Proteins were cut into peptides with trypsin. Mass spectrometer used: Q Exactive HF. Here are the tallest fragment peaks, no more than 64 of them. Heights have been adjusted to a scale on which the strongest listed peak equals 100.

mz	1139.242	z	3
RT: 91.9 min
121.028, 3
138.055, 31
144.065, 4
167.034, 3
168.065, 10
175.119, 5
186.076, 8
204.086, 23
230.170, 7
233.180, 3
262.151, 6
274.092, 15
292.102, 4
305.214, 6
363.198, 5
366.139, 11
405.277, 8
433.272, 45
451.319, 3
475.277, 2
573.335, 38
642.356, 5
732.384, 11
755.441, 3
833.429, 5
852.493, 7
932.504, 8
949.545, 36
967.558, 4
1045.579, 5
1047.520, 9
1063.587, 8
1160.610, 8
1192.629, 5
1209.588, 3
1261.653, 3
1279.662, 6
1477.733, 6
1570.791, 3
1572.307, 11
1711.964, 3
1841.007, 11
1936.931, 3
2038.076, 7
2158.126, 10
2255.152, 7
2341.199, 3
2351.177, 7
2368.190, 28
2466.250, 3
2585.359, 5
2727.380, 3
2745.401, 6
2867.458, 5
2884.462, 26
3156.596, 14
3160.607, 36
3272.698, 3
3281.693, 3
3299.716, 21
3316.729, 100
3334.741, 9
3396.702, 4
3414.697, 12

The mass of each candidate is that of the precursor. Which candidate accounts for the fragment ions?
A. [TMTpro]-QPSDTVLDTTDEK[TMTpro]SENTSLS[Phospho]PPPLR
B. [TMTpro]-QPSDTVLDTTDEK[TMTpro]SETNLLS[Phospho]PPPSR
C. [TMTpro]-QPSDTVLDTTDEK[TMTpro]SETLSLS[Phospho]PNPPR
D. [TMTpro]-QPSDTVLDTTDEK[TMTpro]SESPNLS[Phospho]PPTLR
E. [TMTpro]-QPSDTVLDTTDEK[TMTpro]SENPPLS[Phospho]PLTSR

Answer: E
How many b and y ions does each candidate match? 11 for A, 11 for B, 10 for C, 10 for D and 15 for E.

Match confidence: 99%
Matched peaks: {"y1+": 175.119, "y2+": 262.151, "cleaved tag": 305.214, "y3+": 363.198, "a1+": 405.277, "b1+": 433.272, "y9-H3PO4++": 475.277, "y5+": 573.335, "y6-H3PO4+": 642.356, "b4+": 732.384, "y7-H3PO4+": 755.441, "b5+": 833.429, "y8-H3PO4+": 852.493, "b6+": 932.504, "y9-H3PO4+": 949.545, "b7+": 1045.579, "y9+": 1047.520, "y10-H3PO4+": 1063.587, "b8+": 1160.610, "y11-H3PO4+": 1192.629, "b9+": 1261.653, "y12-H3PO4+": 1279.662, "b11+": 1477.733, "b24-H3PO4++": 1572.307, "y13-H3PO4+": 1711.964, "y14-H3PO4+": 1841.007, "y17-H3PO4+": 2158.126, "b15+": 2255.152, "b16-H2O+": 2351.177, "b17+": 2466.250, "b20-H3PO4+": 2745.401}